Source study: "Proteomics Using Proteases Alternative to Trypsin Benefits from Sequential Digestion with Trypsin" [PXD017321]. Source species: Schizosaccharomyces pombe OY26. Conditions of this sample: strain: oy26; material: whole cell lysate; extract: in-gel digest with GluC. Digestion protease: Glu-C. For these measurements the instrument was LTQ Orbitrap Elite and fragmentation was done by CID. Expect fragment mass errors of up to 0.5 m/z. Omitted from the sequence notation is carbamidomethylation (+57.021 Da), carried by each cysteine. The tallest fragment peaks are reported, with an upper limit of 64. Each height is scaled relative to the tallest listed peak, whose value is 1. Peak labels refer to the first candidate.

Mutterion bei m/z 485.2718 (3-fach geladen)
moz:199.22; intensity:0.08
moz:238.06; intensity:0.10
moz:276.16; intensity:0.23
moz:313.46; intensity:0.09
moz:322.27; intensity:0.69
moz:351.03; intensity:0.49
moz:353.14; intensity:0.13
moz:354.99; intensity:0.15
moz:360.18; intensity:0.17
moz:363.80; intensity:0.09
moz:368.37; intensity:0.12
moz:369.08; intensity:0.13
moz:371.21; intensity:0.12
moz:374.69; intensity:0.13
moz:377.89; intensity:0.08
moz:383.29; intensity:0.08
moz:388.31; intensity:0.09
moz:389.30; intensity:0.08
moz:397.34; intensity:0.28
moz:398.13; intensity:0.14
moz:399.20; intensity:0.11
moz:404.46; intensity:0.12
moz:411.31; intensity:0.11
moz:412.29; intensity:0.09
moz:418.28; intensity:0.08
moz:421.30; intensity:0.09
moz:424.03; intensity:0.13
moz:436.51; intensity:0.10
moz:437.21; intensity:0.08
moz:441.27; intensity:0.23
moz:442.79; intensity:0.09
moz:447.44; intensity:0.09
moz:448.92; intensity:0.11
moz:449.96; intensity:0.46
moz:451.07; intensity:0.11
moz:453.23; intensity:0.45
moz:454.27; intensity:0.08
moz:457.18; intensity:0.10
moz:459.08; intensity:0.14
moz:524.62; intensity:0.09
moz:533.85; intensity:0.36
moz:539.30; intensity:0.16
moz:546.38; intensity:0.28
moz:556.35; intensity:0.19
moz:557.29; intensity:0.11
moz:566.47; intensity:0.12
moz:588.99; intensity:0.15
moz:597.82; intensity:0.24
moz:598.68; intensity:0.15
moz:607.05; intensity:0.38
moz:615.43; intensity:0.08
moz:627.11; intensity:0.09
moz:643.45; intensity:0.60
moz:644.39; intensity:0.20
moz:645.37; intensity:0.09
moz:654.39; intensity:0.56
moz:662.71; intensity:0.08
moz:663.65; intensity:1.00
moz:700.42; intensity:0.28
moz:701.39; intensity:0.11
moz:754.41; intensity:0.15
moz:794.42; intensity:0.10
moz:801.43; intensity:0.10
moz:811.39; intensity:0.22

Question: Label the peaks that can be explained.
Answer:
- 276.16: y2 +KE
- 546.38: y5 +AAK
- 643.45: y6 +P
- 322.27: y6++
- 700.42: y7 +G
- 351.03: y7++
- 801.43: y8 +T
- 449.96: y9++ +P
- 607.05: y12++ +EQG
- 663.65: y13++ +L
- 371.21: b3 +KLE
- 556.35: b5 +QG
- 754.41: b7 +PT
- 377.89: b7++
- 811.39: b8 +G
- 539.30: b5-NH3
- 644.39: y6 iso1
- 701.39: y7 iso1

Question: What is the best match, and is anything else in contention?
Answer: KLEQGPTGPAAKKE 99%

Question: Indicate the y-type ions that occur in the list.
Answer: y2, y5, y6, y7, y8, y9, y12 and y13.